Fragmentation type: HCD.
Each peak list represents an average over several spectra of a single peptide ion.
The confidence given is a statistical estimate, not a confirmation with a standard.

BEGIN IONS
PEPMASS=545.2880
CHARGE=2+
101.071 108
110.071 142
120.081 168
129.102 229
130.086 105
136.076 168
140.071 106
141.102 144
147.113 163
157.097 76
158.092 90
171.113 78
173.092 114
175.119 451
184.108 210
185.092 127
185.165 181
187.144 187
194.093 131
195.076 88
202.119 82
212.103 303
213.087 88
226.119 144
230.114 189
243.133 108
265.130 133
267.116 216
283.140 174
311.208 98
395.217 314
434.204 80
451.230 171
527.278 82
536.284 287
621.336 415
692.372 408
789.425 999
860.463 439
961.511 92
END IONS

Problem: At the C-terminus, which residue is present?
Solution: R = arginine.

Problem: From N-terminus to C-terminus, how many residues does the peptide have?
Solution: A total of 10 residues.

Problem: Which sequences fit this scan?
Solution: QTAPAGIFER
Confidence in the match: very strong, 99%
Could also be: n/a

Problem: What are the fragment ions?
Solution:
175.119,y1
451.230,y3
621.336,y5
692.372,y6
789.425,y7
395.217,y7²⁺
860.463,y8
961.511,y9
230.114,b2
158.092,y1-NH3
434.204,y3-NH3
212.103,b2-H2O
213.087,b2-NH3
283.140,b3-H2O
101.071,a1
202.119,a2
536.284,p-H2O²⁺
171.113,int(GI)
173.092,int(TA)
226.119,int(PAG)
120.081,imm(F)

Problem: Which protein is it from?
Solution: Uncharacterized protein YeaR (yeaR, P64488), residues 20 to 29.